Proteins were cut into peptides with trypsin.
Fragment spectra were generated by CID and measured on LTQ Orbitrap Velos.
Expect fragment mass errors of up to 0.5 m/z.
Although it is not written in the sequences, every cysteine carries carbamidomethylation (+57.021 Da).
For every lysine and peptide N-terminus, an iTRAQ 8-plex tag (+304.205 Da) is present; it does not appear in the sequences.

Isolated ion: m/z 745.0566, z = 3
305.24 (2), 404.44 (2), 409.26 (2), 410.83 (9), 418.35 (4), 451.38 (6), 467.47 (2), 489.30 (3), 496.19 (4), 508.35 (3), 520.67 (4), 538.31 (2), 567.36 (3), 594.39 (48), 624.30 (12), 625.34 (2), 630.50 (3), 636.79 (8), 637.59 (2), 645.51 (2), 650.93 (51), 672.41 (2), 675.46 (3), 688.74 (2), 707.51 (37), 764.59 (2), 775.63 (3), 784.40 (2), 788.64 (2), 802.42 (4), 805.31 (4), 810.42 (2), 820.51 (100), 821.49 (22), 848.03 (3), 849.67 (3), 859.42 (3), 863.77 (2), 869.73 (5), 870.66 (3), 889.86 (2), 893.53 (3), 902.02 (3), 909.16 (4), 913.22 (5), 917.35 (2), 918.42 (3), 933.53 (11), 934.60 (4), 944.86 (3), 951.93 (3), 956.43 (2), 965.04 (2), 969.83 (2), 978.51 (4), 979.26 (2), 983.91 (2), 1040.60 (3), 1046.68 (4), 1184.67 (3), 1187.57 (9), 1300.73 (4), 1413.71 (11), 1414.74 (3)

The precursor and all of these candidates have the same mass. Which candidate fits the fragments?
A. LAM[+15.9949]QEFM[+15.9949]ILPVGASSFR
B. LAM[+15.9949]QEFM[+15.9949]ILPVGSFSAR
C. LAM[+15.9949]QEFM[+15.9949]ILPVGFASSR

Option A, LAM[+15.9949]QEFM[+15.9949]ILPVGASSFR.

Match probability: 99%
Peak labels:
  409.26 y3
  496.19 y4
  567.36 y5
  624.30 y6
  820.51 y8
  410.83 y8++
  933.53 y9
  467.47 y9++
  1046.68 y10
  418.35 b1
  489.30 b2
  764.59 b4
  893.53 b5
  1040.60 b6
  1187.57 b7
  594.39 b7++
  1300.73 b8
  650.93 b8++
  1413.71 b9
  707.51 b9++
  802.42 y8-H2O
  625.34 y6 M+1
  821.49 y8 M+1
  934.60 y9 M+1
  1414.74 b9 M+1